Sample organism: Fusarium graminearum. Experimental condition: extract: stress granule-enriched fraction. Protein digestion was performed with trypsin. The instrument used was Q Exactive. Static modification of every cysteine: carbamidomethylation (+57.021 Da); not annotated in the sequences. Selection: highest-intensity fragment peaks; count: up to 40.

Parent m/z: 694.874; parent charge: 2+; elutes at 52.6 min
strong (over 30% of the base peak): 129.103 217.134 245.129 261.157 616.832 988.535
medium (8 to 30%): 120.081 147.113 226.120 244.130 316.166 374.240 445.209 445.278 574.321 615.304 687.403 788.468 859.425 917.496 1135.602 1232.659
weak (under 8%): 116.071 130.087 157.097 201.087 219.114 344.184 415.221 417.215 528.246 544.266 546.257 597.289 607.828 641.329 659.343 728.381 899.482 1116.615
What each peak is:
  147.11 y1
  261.16 y2
  374.24 y3
  445.28 y4
  574.32 y5
  687.40 y6
  917.50 y8
  988.54 y9
  1135.60 y10
  1232.66 y11
  616.83 y11(2+)
  157.10 b2
  130.09 y1-NH3
  244.13 y2-NH3
  899.48 y8-H2O
  607.83 y11-H2O(2+)
  129.10 a2
  201.09 int. AE
  217.13 int. PF-CO
  219.11 int. FA
  245.13 int. PF
  316.17 int. PFA
  344.18 int. ETL
  415.22 int. AETL
  445.21 int. PFAE
  546.26 int. PFAET
  659.34 int. PFAETL
  120.08 F immonium
Possible sequences:
- GVPFAETLEAINK (prob. 0.99)
Monoisotopic mass: 1387.7347 Da
Bonds covered: 10 of 12
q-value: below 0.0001
From protein: NADP-dependent oxidoreductase domain-containing protein (FUG_LOCUS35082, A0A2H3FKB5)
Residues: 125-137
Species: Gibberella zeae
Observed mass: 1387.733 Da
Order taken from the database: G1-V2, E6-T7